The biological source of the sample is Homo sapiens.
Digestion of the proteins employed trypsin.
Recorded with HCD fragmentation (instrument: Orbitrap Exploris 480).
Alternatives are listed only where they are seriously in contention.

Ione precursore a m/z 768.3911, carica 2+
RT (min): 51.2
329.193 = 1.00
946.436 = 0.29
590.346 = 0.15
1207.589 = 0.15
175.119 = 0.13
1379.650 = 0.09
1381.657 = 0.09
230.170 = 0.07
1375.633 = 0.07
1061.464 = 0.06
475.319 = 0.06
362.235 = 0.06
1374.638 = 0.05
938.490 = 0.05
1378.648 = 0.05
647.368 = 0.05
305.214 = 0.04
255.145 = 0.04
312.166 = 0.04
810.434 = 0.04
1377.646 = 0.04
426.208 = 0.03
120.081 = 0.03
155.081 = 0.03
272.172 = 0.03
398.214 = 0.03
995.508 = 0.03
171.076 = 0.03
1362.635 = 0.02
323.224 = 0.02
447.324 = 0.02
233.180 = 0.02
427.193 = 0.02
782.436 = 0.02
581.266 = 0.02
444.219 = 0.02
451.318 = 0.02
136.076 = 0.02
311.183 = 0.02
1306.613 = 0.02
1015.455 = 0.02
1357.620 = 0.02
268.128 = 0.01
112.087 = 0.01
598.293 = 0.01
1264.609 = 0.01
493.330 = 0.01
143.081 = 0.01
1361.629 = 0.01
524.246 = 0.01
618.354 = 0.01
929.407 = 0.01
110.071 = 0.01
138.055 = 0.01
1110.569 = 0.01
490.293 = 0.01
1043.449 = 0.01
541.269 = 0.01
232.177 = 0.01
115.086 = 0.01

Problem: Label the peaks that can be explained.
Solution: 112.087: Imm-R-NH3; 136.076: Imm-Y; 155.081: int(GP); 175.119: y1+; 255.145: y2-NH3+; 272.172: y2+; 305.214: whole tag; 311.183: y3-H2O+; 312.166: y3-NH3+; 329.193: y3+; 362.235: b1+; 426.208: y4-H2O+; 427.193: y4-NH3+; 444.219: y4+; 447.324: a2+; 475.319: b2+; 524.246: y5-NH3+; 541.269: y5+; 581.266: y6-NH3+; 590.346: b3+; 598.293: y6+; 647.368: b4+; 782.436: a5+; 810.434: b5+; 929.407: y9-NH3+; 938.490: b6+; 946.436: y9+; 995.508: b7+; 1043.449: y10-H2O+; 1061.464: y10+; 1207.589: b9+; 1264.609: b10+

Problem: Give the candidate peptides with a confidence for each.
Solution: [TMTpro]-GLDGYQGPDGPR [very strong, 99%]

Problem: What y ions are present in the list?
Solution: y1, y2, y3, y4, y5, y6, y9 and y10.

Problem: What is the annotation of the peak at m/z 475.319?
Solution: At m/z 475.319: b2+, corresponding to the first 2 residues (GL), charge 1+.

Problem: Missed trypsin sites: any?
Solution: It has none.